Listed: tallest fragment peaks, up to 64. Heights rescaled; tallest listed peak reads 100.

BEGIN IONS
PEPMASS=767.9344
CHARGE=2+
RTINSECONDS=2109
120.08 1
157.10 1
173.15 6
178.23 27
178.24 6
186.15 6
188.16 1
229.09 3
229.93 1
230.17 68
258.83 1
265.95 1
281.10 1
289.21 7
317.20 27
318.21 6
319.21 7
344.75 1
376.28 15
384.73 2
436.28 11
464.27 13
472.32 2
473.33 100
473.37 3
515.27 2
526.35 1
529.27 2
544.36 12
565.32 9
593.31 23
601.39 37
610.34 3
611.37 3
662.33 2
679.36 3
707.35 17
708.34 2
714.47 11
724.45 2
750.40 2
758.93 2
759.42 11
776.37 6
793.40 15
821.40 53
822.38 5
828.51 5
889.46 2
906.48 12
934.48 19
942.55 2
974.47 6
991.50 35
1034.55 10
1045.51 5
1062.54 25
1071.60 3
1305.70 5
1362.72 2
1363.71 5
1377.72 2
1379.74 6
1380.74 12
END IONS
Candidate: [+229.1629]-SFENNIGAPK[+229.1629]
Conf.: 0.99
Formula: C63[13C]8H113N15[15N]2O20 | Share of listed intensity explained: 81% | Backbone bonds with an ion: 9 of 9 | Protein match: Ly6/PLAUR domain containing 10 like 1 (Lypd10l1, M0RAH8) | Protein positions: 48-57 | Organism: Rattus norvegicus | Neutral mass: 1533.854 Da | Residues whose order the peaks leave open: none
Labelled peaks: {"y1": 376.28, "y2": 473.33, "y3": 544.36, "y4": 601.39, "y5": 714.47, "y6": 828.51, "y7": 942.55, "y8": 1071.60, "b1": 317.20, "b2": 464.27, "b3": 593.31, "b4": 707.35, "b5": 821.40, "b6": 934.48, "b7": 991.50, "b8": 1062.54, "y3-H2O": 526.35, "b7-NH3": 974.47, "b8-NH3": 1045.51, "a1": 289.21, "a2": 436.28, "a3": 565.32, "a4": 679.36, "a5": 793.40, "a6": 906.48, "a8": 1034.55, "p-H2O++": 758.93, "p-NH3++": 759.42, "int(NN)": 229.09, "F immonium": 120.08, "cleaved tag": 230.17}

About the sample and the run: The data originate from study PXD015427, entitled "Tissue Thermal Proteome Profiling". Origin (species): Rattus norvegicus. Protein digestion was performed with trypsin. Fragmentation was carried out by HCD, with Q Exactive as the instrument.